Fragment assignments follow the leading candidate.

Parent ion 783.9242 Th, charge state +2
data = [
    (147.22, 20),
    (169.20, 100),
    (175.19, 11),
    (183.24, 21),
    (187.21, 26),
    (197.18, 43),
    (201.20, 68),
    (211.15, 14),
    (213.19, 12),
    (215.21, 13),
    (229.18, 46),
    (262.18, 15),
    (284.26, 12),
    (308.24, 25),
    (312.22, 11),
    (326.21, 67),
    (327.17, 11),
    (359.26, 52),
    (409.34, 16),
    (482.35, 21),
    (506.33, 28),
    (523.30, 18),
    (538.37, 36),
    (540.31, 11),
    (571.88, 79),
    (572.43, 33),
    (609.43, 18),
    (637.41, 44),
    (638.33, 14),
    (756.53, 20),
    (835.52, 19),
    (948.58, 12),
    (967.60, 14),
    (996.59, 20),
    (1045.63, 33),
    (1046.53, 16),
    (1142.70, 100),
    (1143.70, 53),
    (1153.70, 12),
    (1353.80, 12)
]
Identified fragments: 147.22 y1; 201.20 a2; 211.15 b2-H2O; 229.18 b2; 262.18 y2; 308.24 b3-H2O; 326.21 b3; 359.26 y3; 409.34 y7-H2O^2; 506.33 y4; 523.30 y9^2; 571.88 y10^2; 835.52 y7; 948.58 y8; 1045.63 y9; 1046.53 y9 isotope; 1142.70 y10; 1143.70 y10 isotope
Proposed peptide: DLPVPPLTEVFPDK [99%]
PTMs: none; Theoretical neutral mass: 1565.8341 Da; Error: -0.2 ppm; Bonds covered: 10 of 13; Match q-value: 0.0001

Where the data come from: The sample comes from Apis mellifera. Conditions of this sample: material: hemocytes; extract: cell-surface tryptic shaving peptides. Digest: trypsin. Instrument = Orbitrap Exploris 240; fragmentation = HCD. MS2 resolution: low (0.5 m/z tolerance).